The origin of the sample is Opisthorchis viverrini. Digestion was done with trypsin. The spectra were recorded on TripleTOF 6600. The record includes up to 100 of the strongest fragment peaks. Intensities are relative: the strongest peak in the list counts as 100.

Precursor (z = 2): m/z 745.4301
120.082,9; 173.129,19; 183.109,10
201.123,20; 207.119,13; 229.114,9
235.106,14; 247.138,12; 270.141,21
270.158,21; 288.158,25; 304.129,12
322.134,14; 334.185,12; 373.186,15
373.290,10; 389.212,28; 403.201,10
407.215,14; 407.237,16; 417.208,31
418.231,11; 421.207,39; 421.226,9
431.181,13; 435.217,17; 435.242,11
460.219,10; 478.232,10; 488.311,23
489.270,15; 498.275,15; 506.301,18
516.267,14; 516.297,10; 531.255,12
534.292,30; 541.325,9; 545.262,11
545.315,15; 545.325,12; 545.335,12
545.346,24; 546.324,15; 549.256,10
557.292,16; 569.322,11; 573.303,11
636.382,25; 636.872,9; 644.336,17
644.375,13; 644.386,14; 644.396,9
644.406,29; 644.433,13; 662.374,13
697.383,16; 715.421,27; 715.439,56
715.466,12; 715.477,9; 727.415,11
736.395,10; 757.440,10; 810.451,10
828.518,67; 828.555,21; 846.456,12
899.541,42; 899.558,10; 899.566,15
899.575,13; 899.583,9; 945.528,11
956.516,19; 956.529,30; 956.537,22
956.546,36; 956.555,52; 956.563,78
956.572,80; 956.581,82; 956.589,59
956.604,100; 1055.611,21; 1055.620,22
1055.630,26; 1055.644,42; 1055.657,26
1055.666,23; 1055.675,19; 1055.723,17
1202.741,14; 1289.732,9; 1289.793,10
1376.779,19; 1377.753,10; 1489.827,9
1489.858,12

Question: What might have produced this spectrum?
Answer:
- LSSFVGAIAVGDLIK (high, 99%)

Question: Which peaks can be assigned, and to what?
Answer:
120.082: imm(F)
173.129: a2
201.123: b2
270.141: b3-H2O
288.158: b3
417.208: b4-H2O
421.207: SSFV internal
435.217: b4
488.311: y4
534.292: b5
545.325: y5
573.303: b6-H2O
636.382: y13-H2O²⁺
636.872: y13-NH3²⁺
644.336: b7-H2O
644.396: y6
715.439: y7
828.518: y8
846.456: b9
899.558: y9
945.528: b10
956.581: y10
1055.644: y11
1289.732: y13
1376.779: y14
1489.858: parent

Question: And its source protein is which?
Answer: T-complex protein 1 subunit beta (T265_10604, A0A075A0N0), residues 48 to 62; it is shared, with other genes numbering 1.